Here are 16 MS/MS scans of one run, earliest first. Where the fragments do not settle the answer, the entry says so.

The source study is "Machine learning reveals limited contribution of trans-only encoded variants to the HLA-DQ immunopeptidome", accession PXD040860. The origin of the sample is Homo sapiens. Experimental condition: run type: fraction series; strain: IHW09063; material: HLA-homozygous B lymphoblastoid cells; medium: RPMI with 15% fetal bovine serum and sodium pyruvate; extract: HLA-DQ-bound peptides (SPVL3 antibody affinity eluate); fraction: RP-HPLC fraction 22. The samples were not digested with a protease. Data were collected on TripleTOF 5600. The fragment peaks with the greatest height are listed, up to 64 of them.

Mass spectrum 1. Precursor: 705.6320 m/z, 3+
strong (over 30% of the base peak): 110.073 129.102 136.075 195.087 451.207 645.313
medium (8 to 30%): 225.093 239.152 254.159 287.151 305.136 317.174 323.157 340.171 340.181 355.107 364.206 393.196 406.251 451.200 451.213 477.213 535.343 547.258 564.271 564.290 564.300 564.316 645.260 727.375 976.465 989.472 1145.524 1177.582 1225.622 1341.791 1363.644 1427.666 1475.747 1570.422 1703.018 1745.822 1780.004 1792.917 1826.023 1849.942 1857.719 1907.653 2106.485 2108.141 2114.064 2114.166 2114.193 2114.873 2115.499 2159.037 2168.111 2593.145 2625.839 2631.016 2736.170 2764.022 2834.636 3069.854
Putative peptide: not identified

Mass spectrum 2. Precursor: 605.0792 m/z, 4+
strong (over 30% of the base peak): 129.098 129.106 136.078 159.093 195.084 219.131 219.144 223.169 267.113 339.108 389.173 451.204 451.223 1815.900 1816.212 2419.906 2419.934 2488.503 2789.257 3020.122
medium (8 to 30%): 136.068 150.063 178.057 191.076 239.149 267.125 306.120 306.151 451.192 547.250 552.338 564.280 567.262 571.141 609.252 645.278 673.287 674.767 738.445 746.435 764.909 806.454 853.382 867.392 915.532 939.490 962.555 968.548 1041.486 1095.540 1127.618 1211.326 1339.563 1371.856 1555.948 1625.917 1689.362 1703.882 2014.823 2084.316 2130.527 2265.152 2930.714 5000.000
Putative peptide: no reliable match

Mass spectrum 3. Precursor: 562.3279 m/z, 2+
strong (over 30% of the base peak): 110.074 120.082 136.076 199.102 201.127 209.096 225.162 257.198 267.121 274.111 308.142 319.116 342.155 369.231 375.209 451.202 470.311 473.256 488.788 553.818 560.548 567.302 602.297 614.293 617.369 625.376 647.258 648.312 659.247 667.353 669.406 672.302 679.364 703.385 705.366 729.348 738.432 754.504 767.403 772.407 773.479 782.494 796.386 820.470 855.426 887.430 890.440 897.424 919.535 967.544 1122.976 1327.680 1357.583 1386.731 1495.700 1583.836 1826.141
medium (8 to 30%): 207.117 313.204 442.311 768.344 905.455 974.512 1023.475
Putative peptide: RSLLFRNAF
Confidence: favoured
Peak labels: 120.082 immonium F, 442.311 a(4)+, 470.311 b(4)+, 553.818 prec-NH3++, 617.369 b(5)+, 767.403 y(6)+, 773.479 b(6)+, 967.544 y(8)+

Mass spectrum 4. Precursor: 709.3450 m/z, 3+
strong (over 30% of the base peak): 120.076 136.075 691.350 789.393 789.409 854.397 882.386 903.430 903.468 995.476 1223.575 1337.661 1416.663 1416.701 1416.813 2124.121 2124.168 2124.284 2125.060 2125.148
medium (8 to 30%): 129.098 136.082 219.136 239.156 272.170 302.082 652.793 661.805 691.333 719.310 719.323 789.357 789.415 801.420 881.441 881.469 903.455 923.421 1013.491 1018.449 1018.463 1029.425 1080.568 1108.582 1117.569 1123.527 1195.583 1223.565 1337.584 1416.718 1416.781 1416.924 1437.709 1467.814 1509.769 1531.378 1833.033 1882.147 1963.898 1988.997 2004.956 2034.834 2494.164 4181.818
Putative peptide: YDRFHYLLDNPYQEPR
Confidence: probable
Modified residues: none; Monoisotopic mass: 2125.0017 Da
Peak labels: 136.075 immonium Y, 272.170 y(2)+, 691.333 a(5)+, 719.323 b(5)+, 789.393 y(6)+, 854.397 b(13)-H2O++, 882.386 b(6)+, 903.430 y(7)+, 995.476 b(7)+, 1018.463 y(8)+, 1080.568 a(8)+, 1108.582 b(8)+, 1195.583 a(9)+, 1223.575 b(9)+, 1337.661 b(10)+, 1416.663 b(11)-H2O+

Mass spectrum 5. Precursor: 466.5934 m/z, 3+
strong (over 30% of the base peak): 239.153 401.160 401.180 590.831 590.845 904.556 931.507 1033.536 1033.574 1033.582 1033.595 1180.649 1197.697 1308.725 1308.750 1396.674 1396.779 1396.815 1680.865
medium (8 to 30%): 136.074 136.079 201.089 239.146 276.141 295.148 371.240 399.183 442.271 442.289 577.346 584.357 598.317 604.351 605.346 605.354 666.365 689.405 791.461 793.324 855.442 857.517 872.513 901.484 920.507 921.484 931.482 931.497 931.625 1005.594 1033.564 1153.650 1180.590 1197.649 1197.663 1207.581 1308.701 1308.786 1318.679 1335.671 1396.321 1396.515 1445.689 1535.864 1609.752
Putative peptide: AGGHKLGLGLEFQA
Confidence: favoured
Peak labels: 201.089 y(2)-NH3+, 590.831 b(12)++, 598.317 y(11)-NH3++, 791.461 b(9)+, 904.556 b(10)+, 1005.594 a(11)+, 1033.582 b(11)+, 1180.649 b(12)+, 1308.701 b(13)+

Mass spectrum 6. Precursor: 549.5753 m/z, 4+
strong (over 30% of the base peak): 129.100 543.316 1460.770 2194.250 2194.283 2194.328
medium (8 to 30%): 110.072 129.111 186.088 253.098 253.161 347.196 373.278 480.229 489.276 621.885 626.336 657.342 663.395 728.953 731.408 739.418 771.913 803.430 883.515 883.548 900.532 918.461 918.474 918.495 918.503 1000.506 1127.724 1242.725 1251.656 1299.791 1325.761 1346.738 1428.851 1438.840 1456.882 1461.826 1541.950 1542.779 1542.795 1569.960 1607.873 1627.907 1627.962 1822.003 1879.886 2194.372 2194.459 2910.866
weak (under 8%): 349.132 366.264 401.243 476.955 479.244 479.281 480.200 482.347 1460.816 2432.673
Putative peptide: IRLVFRDVKDTILHDNLK
Confidence: probable
Modified residues: none; Monoisotopic mass: 2194.2586 Da
Peak labels: 110.072 immonium H, 253.161 b(2)-NH3+, 366.264 b(3)-NH3+, 480.229 int LHDN, 482.347 b(4)+, 489.276 y(4)+, 621.885 b(10)++, 626.336 y(5)+, 663.395 b(11)-H2O++, 728.953 b(12)++, 739.418 y(6)+, 883.515 b(7)-NH3+, 900.532 b(7)+, 1127.724 b(9)+, 1242.725 b(10)+, 1325.761 b(11)-H2O+, 1438.840 b(12)-H2O+, 1456.882 b(12)+, 1569.960 b(13)+, 1822.003 b(15)+

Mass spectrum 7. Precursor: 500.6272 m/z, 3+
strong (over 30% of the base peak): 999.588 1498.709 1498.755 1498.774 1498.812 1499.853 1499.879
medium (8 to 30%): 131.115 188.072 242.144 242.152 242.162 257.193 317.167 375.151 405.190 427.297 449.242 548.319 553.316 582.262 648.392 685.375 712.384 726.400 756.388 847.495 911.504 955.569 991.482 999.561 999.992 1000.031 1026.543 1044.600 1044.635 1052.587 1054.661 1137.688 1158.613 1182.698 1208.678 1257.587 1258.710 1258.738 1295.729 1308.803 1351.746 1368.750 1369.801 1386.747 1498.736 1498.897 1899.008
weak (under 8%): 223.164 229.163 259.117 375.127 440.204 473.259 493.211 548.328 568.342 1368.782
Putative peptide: IQVDGKTIKAQIW
Confidence: probable
Modified residues: none; Monoisotopic mass: 1498.8508 Da
Peak labels: 242.152 b(2)+, 648.392 b(12)++, 685.375 y(12)-NH3++, 1044.635 y(9)+, 1054.661 b(10)+, 1182.698 b(11)+, 1258.710 y(11)+, 1295.729 b(12)+, 1368.750 y(12)-H2O+, 1369.801 y(12)-NH3+, 1386.747 y(12)+, 1499.879 prec+

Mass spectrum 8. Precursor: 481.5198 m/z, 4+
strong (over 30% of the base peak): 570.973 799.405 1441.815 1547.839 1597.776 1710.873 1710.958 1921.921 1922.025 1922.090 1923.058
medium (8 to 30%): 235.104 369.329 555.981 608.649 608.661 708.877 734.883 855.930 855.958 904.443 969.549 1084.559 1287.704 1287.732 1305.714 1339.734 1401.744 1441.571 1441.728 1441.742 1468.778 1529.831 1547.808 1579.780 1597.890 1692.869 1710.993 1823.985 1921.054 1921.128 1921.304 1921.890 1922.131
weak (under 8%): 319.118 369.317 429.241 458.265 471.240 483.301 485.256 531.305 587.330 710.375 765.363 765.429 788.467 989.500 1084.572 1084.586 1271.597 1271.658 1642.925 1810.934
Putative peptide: VILEEVRDFQLRDKY
Confidence: favoured
Peak labels: 485.256 y(7)++, 570.973 y(13)+++, 608.661 y(14)+++, 734.883 y(11)++, 799.405 y(12)++, 855.958 y(13)++, 969.549 y(7)+, 1084.559 y(8)+, 1084.572 b(9)-NH3+, 1339.734 y(10)+, 1468.778 y(11)+, 1579.780 y(12)-H2O+, 1597.776 y(12)+, 1692.869 y(13)-H2O+, 1710.873 y(13)+, 1823.985 y(14)+, 1923.058 prec+

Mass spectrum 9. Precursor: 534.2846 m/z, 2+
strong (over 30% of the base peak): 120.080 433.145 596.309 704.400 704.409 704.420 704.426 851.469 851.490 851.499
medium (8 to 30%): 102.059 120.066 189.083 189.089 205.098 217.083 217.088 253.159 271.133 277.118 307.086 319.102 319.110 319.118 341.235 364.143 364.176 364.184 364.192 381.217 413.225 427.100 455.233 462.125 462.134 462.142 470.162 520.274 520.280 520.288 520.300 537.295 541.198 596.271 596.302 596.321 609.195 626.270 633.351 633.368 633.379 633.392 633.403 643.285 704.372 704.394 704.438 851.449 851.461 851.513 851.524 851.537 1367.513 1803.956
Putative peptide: unknown

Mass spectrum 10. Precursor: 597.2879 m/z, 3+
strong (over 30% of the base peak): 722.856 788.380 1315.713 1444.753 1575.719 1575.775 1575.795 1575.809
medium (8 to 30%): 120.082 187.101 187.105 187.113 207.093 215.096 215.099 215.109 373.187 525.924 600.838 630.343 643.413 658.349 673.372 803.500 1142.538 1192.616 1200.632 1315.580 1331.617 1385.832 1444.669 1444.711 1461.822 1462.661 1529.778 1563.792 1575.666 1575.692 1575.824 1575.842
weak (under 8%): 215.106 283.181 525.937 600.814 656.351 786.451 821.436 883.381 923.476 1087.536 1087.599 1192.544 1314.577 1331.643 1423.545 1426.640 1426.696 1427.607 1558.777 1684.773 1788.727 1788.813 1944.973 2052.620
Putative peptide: DVMEDAVEDRLDRNL
Confidence: probable
Modified residues: none; Monoisotopic mass: 1788.8312 Da
Peak labels: 187.105 a(2)+, 215.106 b(2)+, 525.924 y(13)+++, 600.814 y(10)++, 630.343 y(5)+, 658.349 y(11)++, 722.856 y(12)++, 786.451 y(6)+, 788.380 y(13)++, 1200.632 y(10)+, 1426.696 y(12)-H2O+, 1444.711 y(12)+, 1558.777 y(13)-NH3+, 1575.719 y(13)+

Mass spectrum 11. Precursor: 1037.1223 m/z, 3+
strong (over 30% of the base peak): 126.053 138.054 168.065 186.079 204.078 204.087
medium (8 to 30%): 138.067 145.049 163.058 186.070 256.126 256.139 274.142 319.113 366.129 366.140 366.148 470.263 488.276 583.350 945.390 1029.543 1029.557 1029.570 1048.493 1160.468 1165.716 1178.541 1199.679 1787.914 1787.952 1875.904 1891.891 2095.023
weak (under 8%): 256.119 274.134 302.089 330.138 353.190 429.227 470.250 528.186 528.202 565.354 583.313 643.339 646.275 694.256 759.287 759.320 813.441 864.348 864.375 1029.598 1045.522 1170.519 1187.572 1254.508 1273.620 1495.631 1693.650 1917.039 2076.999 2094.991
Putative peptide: no reliable match

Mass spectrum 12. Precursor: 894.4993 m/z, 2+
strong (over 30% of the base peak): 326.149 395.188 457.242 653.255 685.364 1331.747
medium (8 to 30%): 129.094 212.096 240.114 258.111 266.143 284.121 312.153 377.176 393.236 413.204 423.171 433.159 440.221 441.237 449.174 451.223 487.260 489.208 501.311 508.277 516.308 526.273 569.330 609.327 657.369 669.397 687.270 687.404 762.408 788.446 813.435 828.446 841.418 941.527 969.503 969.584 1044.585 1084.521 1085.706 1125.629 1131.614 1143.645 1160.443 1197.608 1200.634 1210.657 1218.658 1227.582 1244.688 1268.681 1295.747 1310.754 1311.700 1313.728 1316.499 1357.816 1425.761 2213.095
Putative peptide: ESLTLTGTKISSIPNNL
Confidence: probable
Modified residues: none; Monoisotopic mass: 1786.9676 Da
Peak labels: 312.153 b(3)-H2O+, 326.149 int PNN, 413.204 b(4)-H2O+, 440.221 y(4)-NH3+, 457.242 y(4)+, 657.369 y(6)+, 1044.585 b(10)+, 1125.629 y(11)-H2O+, 1131.614 b(11)+, 1143.645 y(11)+, 1200.634 b(12)-H2O+, 1218.658 b(12)+, 1244.688 y(12)+, 1313.728 b(13)-H2O+, 1331.747 b(13)+

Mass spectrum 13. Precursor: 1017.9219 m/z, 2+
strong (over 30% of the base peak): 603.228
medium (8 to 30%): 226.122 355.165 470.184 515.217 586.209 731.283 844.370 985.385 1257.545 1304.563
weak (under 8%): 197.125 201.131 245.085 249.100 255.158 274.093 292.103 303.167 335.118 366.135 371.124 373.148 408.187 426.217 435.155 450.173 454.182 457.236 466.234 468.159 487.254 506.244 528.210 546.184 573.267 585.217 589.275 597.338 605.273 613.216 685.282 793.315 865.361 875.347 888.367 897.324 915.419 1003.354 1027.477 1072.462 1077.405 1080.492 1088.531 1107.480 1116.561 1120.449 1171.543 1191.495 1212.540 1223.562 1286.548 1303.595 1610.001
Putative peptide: DIDNDGFEDVAIGAPQEDD
Confidence: uncertain
Peak labels: 201.131 a(2)+, 226.122 int GAP, 355.165 int PQE, 470.184 int PQED, 585.217 y(5)-H2O+, 586.209 y(5)-NH3+, 603.228 y(5)+, 613.216 b(6)-NH3+, 731.283 y(7)+, 844.370 y(8)+, 888.367 b(8)-H2O+, 915.419 y(9)+, 1003.354 b(9)-H2O+, 1120.449 b(10)+, 1191.495 b(11)+, 1286.548 b(12)-H2O+, 1304.563 b(12)+

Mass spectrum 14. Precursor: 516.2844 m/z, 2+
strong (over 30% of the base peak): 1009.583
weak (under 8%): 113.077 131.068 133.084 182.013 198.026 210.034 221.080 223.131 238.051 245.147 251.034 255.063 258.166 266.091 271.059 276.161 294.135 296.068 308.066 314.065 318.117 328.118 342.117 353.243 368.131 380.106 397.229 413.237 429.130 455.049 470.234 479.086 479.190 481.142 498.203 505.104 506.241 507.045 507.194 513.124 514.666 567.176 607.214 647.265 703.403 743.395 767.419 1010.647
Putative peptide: unassigned

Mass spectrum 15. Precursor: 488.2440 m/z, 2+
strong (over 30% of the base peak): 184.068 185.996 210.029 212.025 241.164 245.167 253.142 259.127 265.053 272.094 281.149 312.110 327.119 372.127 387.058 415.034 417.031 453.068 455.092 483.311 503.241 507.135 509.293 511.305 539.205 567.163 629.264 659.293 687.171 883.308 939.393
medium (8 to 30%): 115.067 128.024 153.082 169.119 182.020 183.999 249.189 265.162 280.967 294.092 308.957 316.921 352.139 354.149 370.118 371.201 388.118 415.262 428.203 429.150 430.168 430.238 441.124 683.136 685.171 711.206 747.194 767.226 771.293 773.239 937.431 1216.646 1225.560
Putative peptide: no peptide assigned

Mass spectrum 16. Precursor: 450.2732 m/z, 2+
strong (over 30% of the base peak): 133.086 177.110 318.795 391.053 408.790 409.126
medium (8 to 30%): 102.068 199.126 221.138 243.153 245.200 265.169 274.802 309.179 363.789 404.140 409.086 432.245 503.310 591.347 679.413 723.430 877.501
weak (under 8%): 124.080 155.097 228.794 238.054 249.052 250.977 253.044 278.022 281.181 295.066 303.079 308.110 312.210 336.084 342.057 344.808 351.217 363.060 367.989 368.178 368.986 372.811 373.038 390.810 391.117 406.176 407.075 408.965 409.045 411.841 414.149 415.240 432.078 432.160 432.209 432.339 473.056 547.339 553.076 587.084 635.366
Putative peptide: unassigned